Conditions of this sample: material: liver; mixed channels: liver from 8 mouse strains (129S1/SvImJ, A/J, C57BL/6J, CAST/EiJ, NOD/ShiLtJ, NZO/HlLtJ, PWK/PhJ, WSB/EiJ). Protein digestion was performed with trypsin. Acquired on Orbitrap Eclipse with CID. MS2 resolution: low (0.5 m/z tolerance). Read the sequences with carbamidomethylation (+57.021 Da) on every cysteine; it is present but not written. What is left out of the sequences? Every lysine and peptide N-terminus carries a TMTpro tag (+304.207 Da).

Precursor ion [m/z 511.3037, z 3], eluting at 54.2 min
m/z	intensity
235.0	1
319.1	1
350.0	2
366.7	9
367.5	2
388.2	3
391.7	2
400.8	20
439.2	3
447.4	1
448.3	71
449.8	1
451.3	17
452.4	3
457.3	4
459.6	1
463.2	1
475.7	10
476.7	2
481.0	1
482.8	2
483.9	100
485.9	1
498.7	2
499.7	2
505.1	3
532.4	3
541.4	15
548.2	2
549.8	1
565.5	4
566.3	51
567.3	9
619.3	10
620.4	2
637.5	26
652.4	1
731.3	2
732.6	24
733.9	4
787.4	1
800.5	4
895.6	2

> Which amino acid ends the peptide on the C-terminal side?
Lysine, symbol K.

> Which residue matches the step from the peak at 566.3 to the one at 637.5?
The gap comes to 71.2. The residue that fits is alanine (A), residue mass 71.0.

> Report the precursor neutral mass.
1530.889 Da; that is (m/z − 1.00728) times 3.

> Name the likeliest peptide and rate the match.
* TGGVLYADK, 0.99

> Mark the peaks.
451.3 y1+ +K, 566.3 y2+ +D, 637.5 y3+ +A, 800.5 y4+ +Y, 400.8 y4++, 457.3 y5++ +L, 619.3 b4+, 732.6 b5+ +L, 366.7 b5++, 895.6 b6+ +Y, 448.3 b6++, 483.9 b7++ +A, 541.4 b8++ +D, 548.2 y2-H2O+, 391.7 y4-H2O++, 532.4 b8-H2O++, 452.4 y1+ isotope, 567.3 y2+ isotope

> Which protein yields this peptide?
Peroxisomal sarcosine oxidase (Pipox, Q9D826), residues 145 to 153.